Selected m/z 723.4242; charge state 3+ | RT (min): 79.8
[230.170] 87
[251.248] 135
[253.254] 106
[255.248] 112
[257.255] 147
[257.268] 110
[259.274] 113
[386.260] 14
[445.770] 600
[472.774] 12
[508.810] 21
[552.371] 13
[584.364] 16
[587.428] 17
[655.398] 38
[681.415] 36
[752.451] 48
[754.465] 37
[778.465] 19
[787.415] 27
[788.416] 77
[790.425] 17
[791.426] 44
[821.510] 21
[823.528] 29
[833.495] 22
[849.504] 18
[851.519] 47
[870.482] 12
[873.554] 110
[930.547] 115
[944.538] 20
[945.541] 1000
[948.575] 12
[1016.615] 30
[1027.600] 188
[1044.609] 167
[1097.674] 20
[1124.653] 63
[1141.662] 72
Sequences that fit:
1. (tmt)-K(tmt)GEGDVPPPK(tmt)EAVAS (0.90)
Bond coverage: 6 of 14; Precursor neutral mass: 2167.251 Da
Ion assignments: 230.170 cleaved tag, 552.371 int. PPK(tmt), 584.364 int. PK(tmt)E, 587.428 b1+, 655.398 int. PK(tmt)EA, 681.415 int. PPK(tmt)E, 752.451 int. PPK(tmt)EA, 754.465 int. PK(tmt)EAV, 778.465 int. PPPK(tmt)E, 791.426 y14++, 833.495 y6+, 849.504 int. PPPK(tmt)EA, 851.519 int. PPK(tmt)EAV, 930.547 y7+, 945.541 b5+, 1016.615 a6+, 1027.600 y8+, 1044.609 b6+, 1124.653 y9+, 1141.662 b7+

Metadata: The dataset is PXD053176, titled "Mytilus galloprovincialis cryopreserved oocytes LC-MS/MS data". The sample was taken from Mytilus galloprovincialis. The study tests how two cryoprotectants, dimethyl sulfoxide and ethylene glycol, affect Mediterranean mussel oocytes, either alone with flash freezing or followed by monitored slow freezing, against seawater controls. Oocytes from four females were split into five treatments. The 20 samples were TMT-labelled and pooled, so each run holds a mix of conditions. Conditions of this sample: material: oocytes; multiplexed conditions: seawater control, DMSO 1.5 M, ethylene glycol 1.5 M, each cryoprotectant with flash freezing or monitored slow freezing; fraction: 4. The proteins underwent trypsin digestion. Measured on LTQ Orbitrap Elite.